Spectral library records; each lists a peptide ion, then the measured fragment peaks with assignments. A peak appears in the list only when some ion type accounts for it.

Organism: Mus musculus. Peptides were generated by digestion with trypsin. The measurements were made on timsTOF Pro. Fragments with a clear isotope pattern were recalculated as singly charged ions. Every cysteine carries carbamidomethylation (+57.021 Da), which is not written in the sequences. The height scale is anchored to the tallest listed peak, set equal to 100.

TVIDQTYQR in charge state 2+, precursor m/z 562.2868
339.661 3 y5-NH3^2
466.239 7 y3
678.319 4 y5-NH3
695.345 35 y5
793.339 4 y6-NH3
810.375 49 y6
905.433 10 y7-H2O
923.457 100 y7
Conf.: secure